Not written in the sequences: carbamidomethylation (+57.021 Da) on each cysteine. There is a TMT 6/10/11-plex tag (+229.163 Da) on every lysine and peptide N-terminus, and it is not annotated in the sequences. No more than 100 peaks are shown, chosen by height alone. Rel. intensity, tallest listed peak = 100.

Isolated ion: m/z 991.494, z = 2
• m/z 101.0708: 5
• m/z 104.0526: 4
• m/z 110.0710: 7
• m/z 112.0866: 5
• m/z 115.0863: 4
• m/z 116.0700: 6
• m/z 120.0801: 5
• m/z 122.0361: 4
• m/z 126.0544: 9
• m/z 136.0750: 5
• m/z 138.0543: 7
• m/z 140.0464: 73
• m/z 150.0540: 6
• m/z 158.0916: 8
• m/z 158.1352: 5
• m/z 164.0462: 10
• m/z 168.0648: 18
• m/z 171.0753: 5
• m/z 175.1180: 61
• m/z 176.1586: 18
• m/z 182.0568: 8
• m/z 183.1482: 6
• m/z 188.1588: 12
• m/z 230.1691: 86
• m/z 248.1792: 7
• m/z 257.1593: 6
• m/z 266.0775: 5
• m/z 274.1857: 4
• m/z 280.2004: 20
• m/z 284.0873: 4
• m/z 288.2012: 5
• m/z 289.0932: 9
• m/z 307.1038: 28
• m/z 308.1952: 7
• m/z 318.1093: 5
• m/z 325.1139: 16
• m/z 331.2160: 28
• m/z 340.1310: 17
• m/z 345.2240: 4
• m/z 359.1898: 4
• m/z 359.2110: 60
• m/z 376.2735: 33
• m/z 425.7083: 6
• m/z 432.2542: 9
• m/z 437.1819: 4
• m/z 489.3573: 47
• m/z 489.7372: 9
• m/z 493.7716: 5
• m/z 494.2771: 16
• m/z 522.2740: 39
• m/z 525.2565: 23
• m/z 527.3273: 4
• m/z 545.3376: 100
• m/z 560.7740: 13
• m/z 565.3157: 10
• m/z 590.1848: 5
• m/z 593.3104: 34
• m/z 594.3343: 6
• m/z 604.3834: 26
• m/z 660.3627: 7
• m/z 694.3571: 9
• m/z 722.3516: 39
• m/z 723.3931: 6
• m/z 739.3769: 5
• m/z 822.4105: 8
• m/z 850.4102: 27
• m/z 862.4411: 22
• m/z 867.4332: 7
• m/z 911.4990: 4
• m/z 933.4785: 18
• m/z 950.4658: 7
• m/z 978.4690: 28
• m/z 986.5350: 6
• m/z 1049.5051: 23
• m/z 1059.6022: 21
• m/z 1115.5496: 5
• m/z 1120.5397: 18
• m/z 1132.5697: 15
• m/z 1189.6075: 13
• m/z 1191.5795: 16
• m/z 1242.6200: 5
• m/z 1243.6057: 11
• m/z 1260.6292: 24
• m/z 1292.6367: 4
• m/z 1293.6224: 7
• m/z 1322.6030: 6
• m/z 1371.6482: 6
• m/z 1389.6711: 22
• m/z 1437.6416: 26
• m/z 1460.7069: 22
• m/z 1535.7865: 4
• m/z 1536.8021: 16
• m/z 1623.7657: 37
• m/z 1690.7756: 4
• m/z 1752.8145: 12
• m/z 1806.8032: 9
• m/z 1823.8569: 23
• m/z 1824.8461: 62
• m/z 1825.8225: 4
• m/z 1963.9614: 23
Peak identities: 175.1180: y1, 274.1857: y2, 345.2240: y3, 432.2542: y4, 545.3376: y5, 660.3627: y6, 862.4411: y8, 933.4785: y9, 1132.5697: y11, 1260.6292: y12, 1389.6711: y13, 1460.7069: y14, 1623.7657: y15, 359.2110: b1, 522.2740: b2, 593.3104: b3, 722.3516: b4, 850.4102: b5, 978.4690: b6, 1049.5051: b7, 1120.5397: b8, 1191.5795: b9, 1437.6416: b11, 158.0916: y1-NH3, 257.1593: y2-NH3, 527.3273: y5-H2O, 1115.5496: y11-NH3, 1242.6200: y12-H2O, 1243.6057: y12-NH3, 1690.7756: b14-H2O, 331.2160: a1, 494.2771: a2, 565.3157: a3, 694.3571: a4, 822.4105: a5, 318.1093: int(AMD), 101.0708: imm. Q, 104.0526: imm. M, 112.0866: imm. R-NH3, 136.0750: imm. Y, 230.1691: tag ion
ID: EYAEQQAAAMDLSAVR 99%
Modifications: only the fixed ones; Molecular formula: C81[13C]4H137N22[15N]O29S; Cleavages seen: 15 of 15; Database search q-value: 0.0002; From protein: NF-kappaB-Cys (E5G601)

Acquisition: Material from Nematostella vectensis was analysed. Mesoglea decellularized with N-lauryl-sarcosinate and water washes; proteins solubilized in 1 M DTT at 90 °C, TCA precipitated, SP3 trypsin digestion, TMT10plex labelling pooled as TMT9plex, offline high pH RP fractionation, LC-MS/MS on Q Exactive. Experimental condition: material: decellularized mesoglea (extracellular matrix). Digestion enzyme: trypsin. What were the spectra measured on? Q Exactive.